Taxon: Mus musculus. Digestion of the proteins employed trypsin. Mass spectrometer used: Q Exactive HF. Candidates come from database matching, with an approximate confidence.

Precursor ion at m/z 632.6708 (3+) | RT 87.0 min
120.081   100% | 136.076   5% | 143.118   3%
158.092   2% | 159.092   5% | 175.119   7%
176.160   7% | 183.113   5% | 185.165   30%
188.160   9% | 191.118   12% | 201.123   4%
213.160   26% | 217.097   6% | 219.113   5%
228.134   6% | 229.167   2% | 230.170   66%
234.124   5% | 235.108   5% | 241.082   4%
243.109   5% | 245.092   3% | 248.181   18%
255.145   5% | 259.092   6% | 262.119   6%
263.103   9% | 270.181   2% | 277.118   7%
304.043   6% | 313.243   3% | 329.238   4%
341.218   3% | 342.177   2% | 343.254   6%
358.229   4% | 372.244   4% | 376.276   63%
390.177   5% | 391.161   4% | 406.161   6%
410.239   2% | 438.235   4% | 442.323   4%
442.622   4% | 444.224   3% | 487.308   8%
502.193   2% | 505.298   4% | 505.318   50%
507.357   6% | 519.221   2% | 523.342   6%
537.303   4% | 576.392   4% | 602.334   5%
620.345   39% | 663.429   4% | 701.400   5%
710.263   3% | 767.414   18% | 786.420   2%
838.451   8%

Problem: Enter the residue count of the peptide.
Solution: 15 residues long.

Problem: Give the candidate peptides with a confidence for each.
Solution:
#1 VLVGANFEEVAFDEK[+229.1629], probability 99%

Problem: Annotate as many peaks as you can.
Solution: immonium F 120.081; tag ion 230.170; y1 376.276; y2 505.318; y3 620.345; a2 185.165; b2 213.160; y4 767.414; int(AF-CO) 191.118; int(FD) 263.103; y2-H2O 487.308; y5 838.451; int(FE) 277.118; int(FEE) 406.161; int(EE) 259.092; int(VGA) 228.134; int(NF) 262.119; int(FD-CO) 235.108; int(GANF) 390.177; int(GAN) 243.109; y3-H2O 602.334; int(AF) 219.113; int(NF-CO) 234.124; b7 701.400; int(NFE) 391.161; b6-NH3 537.303; int(EE-H2O) 241.082; int(LVGA) 341.218; int(VGAN) 342.177; int(LVG) 270.181